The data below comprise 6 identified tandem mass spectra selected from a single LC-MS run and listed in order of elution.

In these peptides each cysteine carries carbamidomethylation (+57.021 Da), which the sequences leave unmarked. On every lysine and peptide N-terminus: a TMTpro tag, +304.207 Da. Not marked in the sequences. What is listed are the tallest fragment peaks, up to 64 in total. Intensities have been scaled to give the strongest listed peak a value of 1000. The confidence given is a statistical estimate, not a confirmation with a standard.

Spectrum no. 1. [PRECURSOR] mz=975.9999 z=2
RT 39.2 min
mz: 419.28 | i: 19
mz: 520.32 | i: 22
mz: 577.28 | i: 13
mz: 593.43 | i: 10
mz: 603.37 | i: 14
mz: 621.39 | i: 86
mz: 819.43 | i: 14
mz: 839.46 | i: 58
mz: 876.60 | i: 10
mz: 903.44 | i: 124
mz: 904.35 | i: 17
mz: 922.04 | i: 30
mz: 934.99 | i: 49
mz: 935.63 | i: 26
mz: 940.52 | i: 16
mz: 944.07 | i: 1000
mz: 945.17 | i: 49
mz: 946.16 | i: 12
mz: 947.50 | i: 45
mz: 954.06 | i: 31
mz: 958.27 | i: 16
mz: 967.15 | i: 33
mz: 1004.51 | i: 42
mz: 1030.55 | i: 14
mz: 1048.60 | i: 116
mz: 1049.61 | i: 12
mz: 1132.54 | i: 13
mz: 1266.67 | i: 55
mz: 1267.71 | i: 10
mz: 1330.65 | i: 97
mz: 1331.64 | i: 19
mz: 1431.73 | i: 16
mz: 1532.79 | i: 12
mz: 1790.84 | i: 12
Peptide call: NTTPTGATPPAGM(+15.99)ASTR [probable, 90%]
PTMs: oxidation on M13
Mass error: +2.6 ppm
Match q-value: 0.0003
Peaks accounted for:
mz: 419.28 | i: 19 | assignment: b1
mz: 520.32 | i: 22 | assignment: b2
mz: 577.28 | i: 13 | assignment: unassigned
mz: 593.43 | i: 10 | assignment: unassigned
mz: 603.37 | i: 14 | assignment: b3-H2O
mz: 621.39 | i: 86 | assignment: b3
mz: 819.43 | i: 14 | assignment: b5
mz: 839.46 | i: 58 | assignment: unassigned
mz: 876.60 | i: 10 | assignment: unassigned
mz: 903.44 | i: 124 | assignment: y9
mz: 904.35 | i: 17 | assignment: y9 M+1
mz: 922.04 | i: 30 | assignment: unassigned
mz: 934.99 | i: 49 | assignment: unassigned
mz: 935.63 | i: 26 | assignment: unassigned
mz: 940.52 | i: 16 | assignment: unassigned
mz: 944.07 | i: 1000 | assignment: unassigned
mz: 945.17 | i: 49 | assignment: unassigned
mz: 946.16 | i: 12 | assignment: unassigned
mz: 947.50 | i: 45 | assignment: b7
mz: 954.06 | i: 31 | assignment: unassigned
mz: 958.27 | i: 16 | assignment: unassigned
mz: 967.15 | i: 33 | assignment: p-H2O 2+
mz: 1004.51 | i: 42 | assignment: y10
mz: 1030.55 | i: 14 | assignment: b8-H2O
mz: 1048.60 | i: 116 | assignment: b8
mz: 1049.61 | i: 12 | assignment: b8 M+1
mz: 1132.54 | i: 13 | assignment: unassigned
mz: 1266.67 | i: 55 | assignment: unassigned
mz: 1267.71 | i: 10 | assignment: unassigned
mz: 1330.65 | i: 97 | assignment: y14
mz: 1331.64 | i: 19 | assignment: y14 M+1
mz: 1431.73 | i: 16 | assignment: unassigned
mz: 1532.79 | i: 12 | assignment: unassigned
mz: 1790.84 | i: 12 | assignment: unassigned

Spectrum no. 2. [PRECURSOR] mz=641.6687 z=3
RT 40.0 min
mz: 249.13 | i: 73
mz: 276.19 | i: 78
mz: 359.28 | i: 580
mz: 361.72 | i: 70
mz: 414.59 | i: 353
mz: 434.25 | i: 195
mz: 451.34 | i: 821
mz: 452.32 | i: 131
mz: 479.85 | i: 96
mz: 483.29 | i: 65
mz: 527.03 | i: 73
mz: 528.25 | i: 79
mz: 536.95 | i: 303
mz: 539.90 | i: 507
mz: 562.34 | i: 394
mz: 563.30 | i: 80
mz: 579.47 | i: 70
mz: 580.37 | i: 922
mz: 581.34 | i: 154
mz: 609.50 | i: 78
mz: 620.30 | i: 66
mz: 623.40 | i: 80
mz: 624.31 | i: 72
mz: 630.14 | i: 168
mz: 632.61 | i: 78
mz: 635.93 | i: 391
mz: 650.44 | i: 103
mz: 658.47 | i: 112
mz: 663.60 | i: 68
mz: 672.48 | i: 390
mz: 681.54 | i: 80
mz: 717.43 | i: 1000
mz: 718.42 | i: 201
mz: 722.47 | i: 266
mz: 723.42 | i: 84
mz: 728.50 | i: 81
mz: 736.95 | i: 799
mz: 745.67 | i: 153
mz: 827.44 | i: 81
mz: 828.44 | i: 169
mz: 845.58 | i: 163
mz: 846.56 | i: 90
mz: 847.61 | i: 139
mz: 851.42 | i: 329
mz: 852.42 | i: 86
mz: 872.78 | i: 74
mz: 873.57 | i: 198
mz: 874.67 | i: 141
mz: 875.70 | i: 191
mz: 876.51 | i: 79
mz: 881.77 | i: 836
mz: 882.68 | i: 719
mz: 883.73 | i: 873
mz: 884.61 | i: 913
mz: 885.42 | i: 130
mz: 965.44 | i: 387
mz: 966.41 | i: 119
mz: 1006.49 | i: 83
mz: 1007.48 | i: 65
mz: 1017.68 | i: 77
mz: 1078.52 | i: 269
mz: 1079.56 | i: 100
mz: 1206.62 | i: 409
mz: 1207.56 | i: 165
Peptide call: EQCENLQHEK [confident, 99%]
PTMs: only the fixed ones
Mass error: +1.5 ppm
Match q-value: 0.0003
Peaks accounted for:
mz: 249.13 | i: 73 | assignment: unassigned
mz: 276.19 | i: 78 | assignment: unassigned
mz: 359.28 | i: 580 | assignment: y3 2+
mz: 361.72 | i: 70 | assignment: b3 2+
mz: 414.59 | i: 353 | assignment: unassigned
mz: 434.25 | i: 195 | assignment: b1
mz: 451.34 | i: 821 | assignment: y1
mz: 452.32 | i: 131 | assignment: y1 M+1
mz: 479.85 | i: 96 | assignment: y5 2+
mz: 483.29 | i: 65 | assignment: b5 2+
mz: 527.03 | i: 73 | assignment: unassigned
mz: 528.25 | i: 79 | assignment: unassigned
mz: 536.95 | i: 303 | assignment: y6 2+
mz: 539.90 | i: 507 | assignment: b6 2+
mz: 562.34 | i: 394 | assignment: b2
mz: 563.30 | i: 80 | assignment: unassigned
mz: 579.47 | i: 70 | assignment: unassigned
mz: 580.37 | i: 922 | assignment: y2
mz: 581.34 | i: 154 | assignment: y2 M+1
mz: 609.50 | i: 78 | assignment: unassigned
mz: 620.30 | i: 66 | assignment: unassigned
mz: 623.40 | i: 80 | assignment: unassigned
mz: 624.31 | i: 72 | assignment: unassigned
mz: 630.14 | i: 168 | assignment: unassigned
mz: 632.61 | i: 78 | assignment: unassigned
mz: 635.93 | i: 391 | assignment: p-H2O 3+
mz: 650.44 | i: 103 | assignment: unassigned
mz: 658.47 | i: 112 | assignment: unassigned
mz: 663.60 | i: 68 | assignment: unassigned
mz: 672.48 | i: 390 | assignment: b8 2+
mz: 681.54 | i: 80 | assignment: y8 2+
mz: 717.43 | i: 1000 | assignment: y3
mz: 718.42 | i: 201 | assignment: y3 M+1
mz: 722.47 | i: 266 | assignment: b3
mz: 723.42 | i: 84 | assignment: b3 M+1
mz: 728.50 | i: 81 | assignment: unassigned
mz: 736.95 | i: 799 | assignment: b9 2+
mz: 745.67 | i: 153 | assignment: y9 2+
mz: 827.44 | i: 81 | assignment: y4-H2O
mz: 828.44 | i: 169 | assignment: y4-NH3
mz: 845.58 | i: 163 | assignment: y4
mz: 846.56 | i: 90 | assignment: y4 M+1
mz: 847.61 | i: 139 | assignment: unassigned
mz: 851.42 | i: 329 | assignment: b4
mz: 852.42 | i: 86 | assignment: b4 M+1
mz: 872.78 | i: 74 | assignment: unassigned
mz: 873.57 | i: 198 | assignment: unassigned
mz: 874.67 | i: 141 | assignment: unassigned
mz: 875.70 | i: 191 | assignment: unassigned
mz: 876.51 | i: 79 | assignment: unassigned
mz: 881.77 | i: 836 | assignment: unassigned
mz: 882.68 | i: 719 | assignment: unassigned
mz: 883.73 | i: 873 | assignment: unassigned
mz: 884.61 | i: 913 | assignment: unassigned
mz: 885.42 | i: 130 | assignment: unassigned
mz: 965.44 | i: 387 | assignment: b5
mz: 966.41 | i: 119 | assignment: b5 M+1
mz: 1006.49 | i: 83 | assignment: unassigned
mz: 1007.48 | i: 65 | assignment: unassigned
mz: 1017.68 | i: 77 | assignment: unassigned
mz: 1078.52 | i: 269 | assignment: b6
mz: 1079.56 | i: 100 | assignment: b6 M+1
mz: 1206.62 | i: 409 | assignment: b7
mz: 1207.56 | i: 165 | assignment: b7 M+1

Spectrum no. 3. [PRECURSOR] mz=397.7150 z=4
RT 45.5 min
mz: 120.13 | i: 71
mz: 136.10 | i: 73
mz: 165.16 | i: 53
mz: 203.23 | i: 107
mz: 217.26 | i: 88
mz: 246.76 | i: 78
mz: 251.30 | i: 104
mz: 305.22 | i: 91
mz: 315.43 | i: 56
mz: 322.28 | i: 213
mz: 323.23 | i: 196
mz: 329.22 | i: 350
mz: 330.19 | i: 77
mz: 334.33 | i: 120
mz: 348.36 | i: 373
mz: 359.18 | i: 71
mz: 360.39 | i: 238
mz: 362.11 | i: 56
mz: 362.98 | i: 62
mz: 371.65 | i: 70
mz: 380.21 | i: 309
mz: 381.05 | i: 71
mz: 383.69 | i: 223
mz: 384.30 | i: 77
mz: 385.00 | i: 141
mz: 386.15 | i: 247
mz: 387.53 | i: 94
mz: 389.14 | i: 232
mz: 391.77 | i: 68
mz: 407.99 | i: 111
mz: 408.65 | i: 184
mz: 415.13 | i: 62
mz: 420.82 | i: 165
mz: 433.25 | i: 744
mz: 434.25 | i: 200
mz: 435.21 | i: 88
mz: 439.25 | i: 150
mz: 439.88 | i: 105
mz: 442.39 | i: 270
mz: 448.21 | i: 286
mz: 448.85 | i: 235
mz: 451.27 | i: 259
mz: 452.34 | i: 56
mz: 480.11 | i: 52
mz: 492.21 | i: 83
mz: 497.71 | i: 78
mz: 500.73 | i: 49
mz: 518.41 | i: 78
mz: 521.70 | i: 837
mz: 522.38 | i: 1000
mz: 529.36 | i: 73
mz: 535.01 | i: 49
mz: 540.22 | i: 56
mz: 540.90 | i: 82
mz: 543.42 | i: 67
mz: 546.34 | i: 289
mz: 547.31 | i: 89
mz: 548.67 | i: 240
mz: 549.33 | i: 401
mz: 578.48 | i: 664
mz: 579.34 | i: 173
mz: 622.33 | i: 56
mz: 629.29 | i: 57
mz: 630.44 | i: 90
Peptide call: QIFEHHYPGR [confident, 99%]
PTMs: only the fixed ones
Mass error: +1.9 ppm
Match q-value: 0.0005
Peaks accounted for:
mz: 120.13 | i: 71 | assignment: imm. F
mz: 136.10 | i: 73 | assignment: imm. Y
mz: 165.16 | i: 53 | assignment: unassigned
mz: 203.23 | i: 107 | assignment: unassigned
mz: 217.26 | i: 88 | assignment: unassigned
mz: 246.76 | i: 78 | assignment: unassigned
mz: 251.30 | i: 104 | assignment: unassigned
mz: 305.22 | i: 91 | assignment: unassigned
mz: 315.43 | i: 56 | assignment: y5 2+
mz: 322.28 | i: 213 | assignment: unassigned
mz: 323.23 | i: 196 | assignment: unassigned
mz: 329.22 | i: 350 | assignment: y3
mz: 330.19 | i: 77 | assignment: unassigned
mz: 334.33 | i: 120 | assignment: unassigned
mz: 348.36 | i: 373 | assignment: y8 3+
mz: 359.18 | i: 71 | assignment: unassigned
mz: 360.39 | i: 238 | assignment: unassigned
mz: 362.11 | i: 56 | assignment: unassigned
mz: 362.98 | i: 62 | assignment: unassigned
mz: 371.65 | i: 70 | assignment: unassigned
mz: 380.21 | i: 309 | assignment: unassigned
mz: 381.05 | i: 71 | assignment: unassigned
mz: 383.69 | i: 223 | assignment: y6 2+
mz: 384.30 | i: 77 | assignment: unassigned
mz: 385.00 | i: 141 | assignment: unassigned
mz: 386.15 | i: 247 | assignment: unassigned
mz: 387.53 | i: 94 | assignment: unassigned
mz: 389.14 | i: 232 | assignment: unassigned
mz: 391.77 | i: 68 | assignment: unassigned
mz: 407.99 | i: 111 | assignment: unassigned
mz: 408.65 | i: 184 | assignment: unassigned
mz: 415.13 | i: 62 | assignment: unassigned
mz: 420.82 | i: 165 | assignment: unassigned
mz: 433.25 | i: 744 | assignment: b1
mz: 434.25 | i: 200 | assignment: b1 M+1
mz: 435.21 | i: 88 | assignment: unassigned
mz: 439.25 | i: 150 | assignment: unassigned
mz: 439.88 | i: 105 | assignment: unassigned
mz: 442.39 | i: 270 | assignment: unassigned
mz: 448.21 | i: 286 | assignment: y7 2+
mz: 448.85 | i: 235 | assignment: unassigned
mz: 451.27 | i: 259 | assignment: unassigned
mz: 452.34 | i: 56 | assignment: unassigned
mz: 480.11 | i: 52 | assignment: unassigned
mz: 492.21 | i: 83 | assignment: y4
mz: 497.71 | i: 78 | assignment: unassigned
mz: 500.73 | i: 49 | assignment: unassigned
mz: 518.41 | i: 78 | assignment: a2
mz: 521.70 | i: 837 | assignment: y8 2+
mz: 522.38 | i: 1000 | assignment: unassigned
mz: 529.36 | i: 73 | assignment: b2-NH3
mz: 535.01 | i: 49 | assignment: unassigned
mz: 540.22 | i: 56 | assignment: unassigned
mz: 540.90 | i: 82 | assignment: unassigned
mz: 543.42 | i: 67 | assignment: unassigned
mz: 546.34 | i: 289 | assignment: b2
mz: 547.31 | i: 89 | assignment: b2 M+1
mz: 548.67 | i: 240 | assignment: b6 2+
mz: 549.33 | i: 401 | assignment: unassigned
mz: 578.48 | i: 664 | assignment: y9 2+
mz: 579.34 | i: 173 | assignment: unassigned
mz: 622.33 | i: 56 | assignment: unassigned
mz: 629.29 | i: 57 | assignment: y5
mz: 630.44 | i: 90 | assignment: b7 2+

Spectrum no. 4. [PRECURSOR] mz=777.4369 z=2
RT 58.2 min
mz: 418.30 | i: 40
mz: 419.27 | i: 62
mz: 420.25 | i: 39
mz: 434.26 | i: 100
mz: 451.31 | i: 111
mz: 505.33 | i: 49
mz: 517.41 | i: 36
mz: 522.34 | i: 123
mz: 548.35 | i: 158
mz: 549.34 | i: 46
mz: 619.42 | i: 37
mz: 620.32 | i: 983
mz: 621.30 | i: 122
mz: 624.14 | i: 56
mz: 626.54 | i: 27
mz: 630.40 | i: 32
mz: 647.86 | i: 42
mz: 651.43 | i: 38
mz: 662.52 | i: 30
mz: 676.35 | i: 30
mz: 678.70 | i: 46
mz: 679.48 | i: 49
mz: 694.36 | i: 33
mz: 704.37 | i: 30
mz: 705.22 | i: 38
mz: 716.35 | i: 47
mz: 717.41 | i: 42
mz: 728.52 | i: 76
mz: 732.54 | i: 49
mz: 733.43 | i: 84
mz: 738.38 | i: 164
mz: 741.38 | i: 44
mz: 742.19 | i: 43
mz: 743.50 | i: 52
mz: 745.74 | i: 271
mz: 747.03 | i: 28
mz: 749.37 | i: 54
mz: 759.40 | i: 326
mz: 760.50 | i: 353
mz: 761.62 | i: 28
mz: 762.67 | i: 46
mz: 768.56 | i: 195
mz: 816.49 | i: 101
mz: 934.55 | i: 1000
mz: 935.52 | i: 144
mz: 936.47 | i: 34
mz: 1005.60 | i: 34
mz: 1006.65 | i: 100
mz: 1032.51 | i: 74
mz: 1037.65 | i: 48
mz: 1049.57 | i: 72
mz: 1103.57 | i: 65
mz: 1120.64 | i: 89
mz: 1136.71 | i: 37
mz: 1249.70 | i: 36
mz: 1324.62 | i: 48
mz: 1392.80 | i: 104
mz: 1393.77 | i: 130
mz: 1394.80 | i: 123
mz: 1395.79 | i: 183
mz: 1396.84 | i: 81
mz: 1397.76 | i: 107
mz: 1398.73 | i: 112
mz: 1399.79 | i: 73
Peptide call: EADPVSEAK [confident, 99%]
PTMs: only the fixed ones
Mass error: -0.1 ppm
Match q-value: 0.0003
Peaks accounted for:
mz: 418.30 | i: 40 | assignment: unassigned
mz: 419.27 | i: 62 | assignment: y5 2+
mz: 420.25 | i: 39 | assignment: unassigned
mz: 434.26 | i: 100 | assignment: b1
mz: 451.31 | i: 111 | assignment: y1
mz: 505.33 | i: 49 | assignment: unassigned
mz: 517.41 | i: 36 | assignment: unassigned
mz: 522.34 | i: 123 | assignment: y2
mz: 548.35 | i: 158 | assignment: unassigned
mz: 549.34 | i: 46 | assignment: unassigned
mz: 619.42 | i: 37 | assignment: unassigned
mz: 620.32 | i: 983 | assignment: b3
mz: 621.30 | i: 122 | assignment: b3 M+1
mz: 624.14 | i: 56 | assignment: unassigned
mz: 626.54 | i: 27 | assignment: unassigned
mz: 630.40 | i: 32 | assignment: unassigned
mz: 647.86 | i: 42 | assignment: unassigned
mz: 651.43 | i: 38 | assignment: y3
mz: 662.52 | i: 30 | assignment: unassigned
mz: 676.35 | i: 30 | assignment: unassigned
mz: 678.70 | i: 46 | assignment: unassigned
mz: 679.48 | i: 49 | assignment: unassigned
mz: 694.36 | i: 33 | assignment: unassigned
mz: 704.37 | i: 30 | assignment: unassigned
mz: 705.22 | i: 38 | assignment: unassigned
mz: 716.35 | i: 47 | assignment: unassigned
mz: 717.41 | i: 42 | assignment: b4
mz: 728.52 | i: 76 | assignment: unassigned
mz: 732.54 | i: 49 | assignment: unassigned
mz: 733.43 | i: 84 | assignment: unassigned
mz: 738.38 | i: 164 | assignment: y4
mz: 741.38 | i: 44 | assignment: unassigned
mz: 742.19 | i: 43 | assignment: unassigned
mz: 743.50 | i: 52 | assignment: unassigned
mz: 745.74 | i: 271 | assignment: unassigned
mz: 747.03 | i: 28 | assignment: unassigned
mz: 749.37 | i: 54 | assignment: unassigned
mz: 759.40 | i: 326 | assignment: unassigned
mz: 760.50 | i: 353 | assignment: unassigned
mz: 761.62 | i: 28 | assignment: unassigned
mz: 762.67 | i: 46 | assignment: unassigned
mz: 768.56 | i: 195 | assignment: p-H2O 2+
mz: 816.49 | i: 101 | assignment: b5
mz: 934.55 | i: 1000 | assignment: y6
mz: 935.52 | i: 144 | assignment: y6 M+1
mz: 936.47 | i: 34 | assignment: unassigned
mz: 1005.60 | i: 34 | assignment: unassigned
mz: 1006.65 | i: 100 | assignment: unassigned
mz: 1032.51 | i: 74 | assignment: unassigned
mz: 1037.65 | i: 48 | assignment: unassigned
mz: 1049.57 | i: 72 | assignment: y7
mz: 1103.57 | i: 65 | assignment: unassigned
mz: 1120.64 | i: 89 | assignment: y8
mz: 1136.71 | i: 37 | assignment: unassigned
mz: 1249.70 | i: 36 | assignment: unassigned
mz: 1324.62 | i: 48 | assignment: unassigned
mz: 1392.80 | i: 104 | assignment: unassigned
mz: 1393.77 | i: 130 | assignment: unassigned
mz: 1394.80 | i: 123 | assignment: unassigned
mz: 1395.79 | i: 183 | assignment: unassigned
mz: 1396.84 | i: 81 | assignment: unassigned
mz: 1397.76 | i: 107 | assignment: unassigned
mz: 1398.73 | i: 112 | assignment: unassigned
mz: 1399.79 | i: 73 | assignment: unassigned

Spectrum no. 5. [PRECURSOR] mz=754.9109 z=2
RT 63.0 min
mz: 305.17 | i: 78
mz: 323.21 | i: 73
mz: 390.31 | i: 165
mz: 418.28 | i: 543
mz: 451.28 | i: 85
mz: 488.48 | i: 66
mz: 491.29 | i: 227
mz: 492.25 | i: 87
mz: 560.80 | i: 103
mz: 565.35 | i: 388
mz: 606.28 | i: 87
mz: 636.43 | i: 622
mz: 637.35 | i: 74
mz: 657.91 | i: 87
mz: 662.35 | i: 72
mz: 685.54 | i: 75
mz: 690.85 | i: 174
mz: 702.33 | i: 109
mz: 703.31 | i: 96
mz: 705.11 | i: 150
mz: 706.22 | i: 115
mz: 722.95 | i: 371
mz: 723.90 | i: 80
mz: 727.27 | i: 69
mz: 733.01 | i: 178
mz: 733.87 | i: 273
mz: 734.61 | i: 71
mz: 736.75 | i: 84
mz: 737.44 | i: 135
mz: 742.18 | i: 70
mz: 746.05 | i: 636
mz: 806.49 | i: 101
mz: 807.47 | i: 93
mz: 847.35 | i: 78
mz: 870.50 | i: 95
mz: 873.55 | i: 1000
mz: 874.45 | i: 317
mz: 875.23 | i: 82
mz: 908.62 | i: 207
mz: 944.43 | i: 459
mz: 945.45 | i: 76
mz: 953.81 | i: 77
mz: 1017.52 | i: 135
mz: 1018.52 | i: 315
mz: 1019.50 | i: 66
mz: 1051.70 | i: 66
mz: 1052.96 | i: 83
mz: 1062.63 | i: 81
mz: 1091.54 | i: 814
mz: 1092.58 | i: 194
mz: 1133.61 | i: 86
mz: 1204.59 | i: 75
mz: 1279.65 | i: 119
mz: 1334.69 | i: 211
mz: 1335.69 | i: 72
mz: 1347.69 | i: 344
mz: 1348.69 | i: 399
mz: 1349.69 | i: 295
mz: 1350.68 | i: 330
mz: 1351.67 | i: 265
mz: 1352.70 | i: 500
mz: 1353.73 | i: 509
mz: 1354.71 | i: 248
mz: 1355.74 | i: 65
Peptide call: LFAPNSQSGQR [confident, 99%]
PTMs: only the fixed ones
Mass error: +0.3 ppm
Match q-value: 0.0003
Peaks accounted for:
mz: 305.17 | i: 78 | assignment: unassigned
mz: 323.21 | i: 73 | assignment: unassigned
mz: 390.31 | i: 165 | assignment: a1
mz: 418.28 | i: 543 | assignment: b1
mz: 451.28 | i: 85 | assignment: unassigned
mz: 488.48 | i: 66 | assignment: unassigned
mz: 491.29 | i: 227 | assignment: unassigned
mz: 492.25 | i: 87 | assignment: unassigned
mz: 560.80 | i: 103 | assignment: unassigned
mz: 565.35 | i: 388 | assignment: b2
mz: 606.28 | i: 87 | assignment: unassigned
mz: 636.43 | i: 622 | assignment: b3
mz: 637.35 | i: 74 | assignment: b3 M+1
mz: 657.91 | i: 87 | assignment: unassigned
mz: 662.35 | i: 72 | assignment: y6
mz: 685.54 | i: 75 | assignment: unassigned
mz: 690.85 | i: 174 | assignment: unassigned
mz: 702.33 | i: 109 | assignment: unassigned
mz: 703.31 | i: 96 | assignment: unassigned
mz: 705.11 | i: 150 | assignment: unassigned
mz: 706.22 | i: 115 | assignment: unassigned
mz: 722.95 | i: 371 | assignment: unassigned
mz: 723.90 | i: 80 | assignment: unassigned
mz: 727.27 | i: 69 | assignment: unassigned
mz: 733.01 | i: 178 | assignment: unassigned
mz: 733.87 | i: 273 | assignment: unassigned
mz: 734.61 | i: 71 | assignment: unassigned
mz: 736.75 | i: 84 | assignment: unassigned
mz: 737.44 | i: 135 | assignment: unassigned
mz: 742.18 | i: 70 | assignment: unassigned
mz: 746.05 | i: 636 | assignment: p-H2O 2+
mz: 806.49 | i: 101 | assignment: unassigned
mz: 807.47 | i: 93 | assignment: unassigned
mz: 847.35 | i: 78 | assignment: b5
mz: 870.50 | i: 95 | assignment: unassigned
mz: 873.55 | i: 1000 | assignment: y8
mz: 874.45 | i: 317 | assignment: y8 M+1
mz: 875.23 | i: 82 | assignment: unassigned
mz: 908.62 | i: 207 | assignment: unassigned
mz: 944.43 | i: 459 | assignment: y9
mz: 945.45 | i: 76 | assignment: y9 M+1
mz: 953.81 | i: 77 | assignment: unassigned
mz: 1017.52 | i: 135 | assignment: unassigned
mz: 1018.52 | i: 315 | assignment: unassigned
mz: 1019.50 | i: 66 | assignment: unassigned
mz: 1051.70 | i: 66 | assignment: unassigned
mz: 1052.96 | i: 83 | assignment: unassigned
mz: 1062.63 | i: 81 | assignment: b7
mz: 1091.54 | i: 814 | assignment: y10
mz: 1092.58 | i: 194 | assignment: y10 M+1
mz: 1133.61 | i: 86 | assignment: unassigned
mz: 1204.59 | i: 75 | assignment: unassigned
mz: 1279.65 | i: 119 | assignment: unassigned
mz: 1334.69 | i: 211 | assignment: b10
mz: 1335.69 | i: 72 | assignment: b10 M+1
mz: 1347.69 | i: 344 | assignment: unassigned
mz: 1348.69 | i: 399 | assignment: unassigned
mz: 1349.69 | i: 295 | assignment: unassigned
mz: 1350.68 | i: 330 | assignment: unassigned
mz: 1351.67 | i: 265 | assignment: unassigned
mz: 1352.70 | i: 500 | assignment: unassigned
mz: 1353.73 | i: 509 | assignment: unassigned
mz: 1354.71 | i: 248 | assignment: unassigned
mz: 1355.74 | i: 65 | assignment: unassigned

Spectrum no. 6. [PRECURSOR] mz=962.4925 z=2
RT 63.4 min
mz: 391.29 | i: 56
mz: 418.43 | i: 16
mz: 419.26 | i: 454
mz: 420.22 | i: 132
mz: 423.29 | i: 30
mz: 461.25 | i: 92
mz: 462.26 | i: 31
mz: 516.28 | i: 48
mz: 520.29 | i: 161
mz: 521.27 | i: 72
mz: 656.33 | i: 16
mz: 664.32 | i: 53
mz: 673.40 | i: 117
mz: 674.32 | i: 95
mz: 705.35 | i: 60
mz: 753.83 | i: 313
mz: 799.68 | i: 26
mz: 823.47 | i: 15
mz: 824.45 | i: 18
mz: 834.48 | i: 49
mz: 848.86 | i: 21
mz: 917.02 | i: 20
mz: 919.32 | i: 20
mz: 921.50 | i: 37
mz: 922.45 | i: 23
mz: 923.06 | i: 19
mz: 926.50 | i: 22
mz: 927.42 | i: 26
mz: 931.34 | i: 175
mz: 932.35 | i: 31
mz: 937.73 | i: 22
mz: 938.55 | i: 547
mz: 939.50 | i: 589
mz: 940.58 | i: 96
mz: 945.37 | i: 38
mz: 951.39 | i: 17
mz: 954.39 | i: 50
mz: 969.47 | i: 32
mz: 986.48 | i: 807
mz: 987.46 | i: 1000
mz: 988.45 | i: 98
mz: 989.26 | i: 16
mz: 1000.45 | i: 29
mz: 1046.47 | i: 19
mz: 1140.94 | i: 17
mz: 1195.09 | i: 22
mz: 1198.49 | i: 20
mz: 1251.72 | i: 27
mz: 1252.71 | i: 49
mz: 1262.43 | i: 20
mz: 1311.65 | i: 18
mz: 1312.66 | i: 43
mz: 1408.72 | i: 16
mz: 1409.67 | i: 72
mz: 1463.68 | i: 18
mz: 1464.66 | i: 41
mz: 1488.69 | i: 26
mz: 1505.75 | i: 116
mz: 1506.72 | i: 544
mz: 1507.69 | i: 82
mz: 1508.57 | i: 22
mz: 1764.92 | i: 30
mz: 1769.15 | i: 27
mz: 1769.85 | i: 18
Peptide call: NPPPLDPSEPDNTAR [confident, 99%]
PTMs: only the fixed ones
Mass error: +2.4 ppm
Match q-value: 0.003
Peaks accounted for:
mz: 391.29 | i: 56 | assignment: a1
mz: 418.43 | i: 16 | assignment: unassigned
mz: 419.26 | i: 454 | assignment: b1
mz: 420.22 | i: 132 | assignment: b1 M+1
mz: 423.29 | i: 30 | assignment: unassigned
mz: 461.25 | i: 92 | assignment: y4
mz: 462.26 | i: 31 | assignment: y4 M+1
mz: 516.28 | i: 48 | assignment: b2
mz: 520.29 | i: 161 | assignment: unassigned
mz: 521.27 | i: 72 | assignment: unassigned
mz: 656.33 | i: 16 | assignment: unassigned
mz: 664.32 | i: 53 | assignment: unassigned
mz: 673.40 | i: 117 | assignment: y6
mz: 674.32 | i: 95 | assignment: unassigned
mz: 705.35 | i: 60 | assignment: unassigned
mz: 753.83 | i: 313 | assignment: y14 2+
mz: 799.68 | i: 26 | assignment: unassigned
mz: 823.47 | i: 15 | assignment: b5
mz: 824.45 | i: 18 | assignment: unassigned
mz: 834.48 | i: 49 | assignment: unassigned
mz: 848.86 | i: 21 | assignment: unassigned
mz: 917.02 | i: 20 | assignment: unassigned
mz: 919.32 | i: 20 | assignment: unassigned
mz: 921.50 | i: 37 | assignment: b6-NH3
mz: 922.45 | i: 23 | assignment: b6-NH3 M+1
mz: 923.06 | i: 19 | assignment: unassigned
mz: 926.50 | i: 22 | assignment: unassigned
mz: 927.42 | i: 26 | assignment: unassigned
mz: 931.34 | i: 175 | assignment: unassigned
mz: 932.35 | i: 31 | assignment: unassigned
mz: 937.73 | i: 22 | assignment: unassigned
mz: 938.55 | i: 547 | assignment: b6
mz: 939.50 | i: 589 | assignment: unassigned
mz: 940.58 | i: 96 | assignment: unassigned
mz: 945.37 | i: 38 | assignment: unassigned
mz: 951.39 | i: 17 | assignment: unassigned
mz: 954.39 | i: 50 | assignment: unassigned
mz: 969.47 | i: 32 | assignment: y9-NH3
mz: 986.48 | i: 807 | assignment: y9
mz: 987.46 | i: 1000 | assignment: unassigned
mz: 988.45 | i: 98 | assignment: unassigned
mz: 989.26 | i: 16 | assignment: unassigned
mz: 1000.45 | i: 29 | assignment: unassigned
mz: 1046.47 | i: 19 | assignment: unassigned
mz: 1140.94 | i: 17 | assignment: unassigned
mz: 1195.09 | i: 22 | assignment: unassigned
mz: 1198.49 | i: 20 | assignment: unassigned
mz: 1251.72 | i: 27 | assignment: b9
mz: 1252.71 | i: 49 | assignment: unassigned
mz: 1262.43 | i: 20 | assignment: unassigned
mz: 1311.65 | i: 18 | assignment: unassigned
mz: 1312.66 | i: 43 | assignment: unassigned
mz: 1408.72 | i: 16 | assignment: unassigned
mz: 1409.67 | i: 72 | assignment: unassigned
mz: 1463.68 | i: 18 | assignment: b11
mz: 1464.66 | i: 41 | assignment: unassigned
mz: 1488.69 | i: 26 | assignment: y14-NH3
mz: 1505.75 | i: 116 | assignment: y14
mz: 1506.72 | i: 544 | assignment: unassigned
mz: 1507.69 | i: 82 | assignment: unassigned
mz: 1508.57 | i: 22 | assignment: unassigned
mz: 1764.92 | i: 30 | assignment: unassigned
mz: 1769.15 | i: 27 | assignment: unassigned
mz: 1769.85 | i: 18 | assignment: unassigned

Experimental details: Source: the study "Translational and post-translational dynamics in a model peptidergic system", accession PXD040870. Sampled organism(s): Rattus norvegicus. Tissue lysed, trypsin digested, TMTpro 16-plex labelled and pooled; high pH reversed-phase fractionation (20 fractions) or TiO2/FeNTA phosphopeptide enrichment; nano-LC Orbitrap Fusion Lumos, SPS-MS3. Protein digestion was performed with trypsin. Recorded with CID fragmentation (instrument: Orbitrap Fusion Lumos). MS2 resolution: low (0.5 m/z tolerance).